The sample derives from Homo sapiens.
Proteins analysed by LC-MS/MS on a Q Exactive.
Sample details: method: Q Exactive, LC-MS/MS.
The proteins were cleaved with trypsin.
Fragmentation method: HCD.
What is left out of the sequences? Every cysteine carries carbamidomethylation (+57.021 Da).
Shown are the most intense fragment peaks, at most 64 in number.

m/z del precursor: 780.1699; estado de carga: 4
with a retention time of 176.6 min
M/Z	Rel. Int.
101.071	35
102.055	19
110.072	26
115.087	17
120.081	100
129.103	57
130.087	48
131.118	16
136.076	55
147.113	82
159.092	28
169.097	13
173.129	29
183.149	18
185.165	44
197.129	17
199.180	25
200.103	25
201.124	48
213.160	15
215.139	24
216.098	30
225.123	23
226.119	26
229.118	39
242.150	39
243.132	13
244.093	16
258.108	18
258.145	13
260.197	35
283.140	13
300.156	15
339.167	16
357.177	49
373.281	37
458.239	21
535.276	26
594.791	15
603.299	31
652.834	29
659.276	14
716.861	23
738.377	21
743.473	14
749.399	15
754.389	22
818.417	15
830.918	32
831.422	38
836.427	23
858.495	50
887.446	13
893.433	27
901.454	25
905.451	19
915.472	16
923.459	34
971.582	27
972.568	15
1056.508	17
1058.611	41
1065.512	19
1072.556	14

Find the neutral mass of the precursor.
3116.650 Da, the result of (m/z minus 1.00728) times 4.

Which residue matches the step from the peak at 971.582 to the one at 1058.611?
They sit 87.029 apart, and that matches serine (S) (residue mass 87.032).

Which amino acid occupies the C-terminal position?
K (lysine).

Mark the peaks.
147.11 -> y1+; 260.20 -> y2+; 373.28 -> y3+; 743.47 -> y6+; 858.50 -> y7+; 971.58 -> y8+; 1058.61 -> y9+; 242.15 -> b2+; 749.40 -> b6+; 836.43 -> b7+; 923.46 -> b8+; 603.30 -> b11++; 652.83 -> b12++; 716.86 -> b13++; 830.92 -> b15++; 129.10 -> y1-H2O+; 130.09 -> y1-NH3+; 225.12 -> b2-NH3+; 818.42 -> b7-H2O+; 905.45 -> b8-H2O+; 594.79 -> b11-NH3++; 283.14 -> internal PQG; 300.16 -> internal DIA; 357.18 -> internal QLD; 101.07 -> Q immonium; 102.06 -> E immonium; 110.07 -> H immonium; 831.42 -> b15++ iso1

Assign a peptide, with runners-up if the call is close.
LQEQHLSSPQGVQLDIASQSLDQEILLK
Chance of being right: 99%
Runners-up: n/a

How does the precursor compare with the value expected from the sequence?
m/z calculated: 780.1661. Resulting error: +4.9 ppm.